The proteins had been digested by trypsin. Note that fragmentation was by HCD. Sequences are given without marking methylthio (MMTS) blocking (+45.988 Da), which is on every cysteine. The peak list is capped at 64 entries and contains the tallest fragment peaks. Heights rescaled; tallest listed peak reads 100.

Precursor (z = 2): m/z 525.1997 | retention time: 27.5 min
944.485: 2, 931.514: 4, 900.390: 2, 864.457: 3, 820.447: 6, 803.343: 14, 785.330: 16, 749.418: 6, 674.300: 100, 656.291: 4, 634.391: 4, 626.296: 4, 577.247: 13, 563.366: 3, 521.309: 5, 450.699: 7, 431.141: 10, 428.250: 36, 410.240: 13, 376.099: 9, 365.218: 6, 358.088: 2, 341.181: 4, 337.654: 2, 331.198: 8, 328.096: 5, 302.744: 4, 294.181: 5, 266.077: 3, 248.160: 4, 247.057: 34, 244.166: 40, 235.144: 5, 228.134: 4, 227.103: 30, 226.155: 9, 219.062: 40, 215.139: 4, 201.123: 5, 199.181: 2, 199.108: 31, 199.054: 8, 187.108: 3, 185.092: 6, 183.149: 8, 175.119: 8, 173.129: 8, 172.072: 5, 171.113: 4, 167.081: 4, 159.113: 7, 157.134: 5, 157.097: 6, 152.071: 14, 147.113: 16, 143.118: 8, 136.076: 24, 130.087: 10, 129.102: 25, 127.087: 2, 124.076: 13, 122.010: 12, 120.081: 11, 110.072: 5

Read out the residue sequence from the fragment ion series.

At charge 2+, a precursor m/z of 525.1997 gives a neutral mass of 1048.385 Da.

Series: y; read from: C-terminus; start: water plus a proton (19.018):
y1 147.113: +128.095 = K
y2 244.166: +97.053 = P
y3 331.198: +87.032 = S
y4 428.250: +97.052 = P
y5 577.247: +148.997 = C(+45.99)
y6 674.300: +97.053 = P
y7 803.343: +129.043 = E
y8 900.390: +97.047 = P
From the final y ion to the full peptide (MH+): 149.00 = C(+45.99)

b series, reading in from the N-terminus, initial value a proton (1.007):
b2 247.057: +246.050 = tentatively C(+45.99) + P, or D + M, order unknown
b3 376.099: +129.042 = E

The matched peptide is CPEPCPSPK, calculated mass 1048.385 Da.

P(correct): 99%
Peak identities:
a1	122.010
y1-H2O	129.102
y1-NH3	130.087
y1	147.113
PS-CO internal	157.097
PS-H2O internal	167.081
PS internal	185.092
PE-CO internal	199.108
a2	219.062
y2-H2O	226.155
PE internal	227.103
y2	244.166
b2	247.057
y3	331.198
y6 2+	337.654
b3-H2O	358.088
b3	376.099
y4-H2O	410.240
y4	428.250
PCPS internal	431.141
y8 2+	450.699
y5	577.247
y6-H2O	656.291
y6	674.300
y7-H2O	785.330
y7	803.343
y8	900.390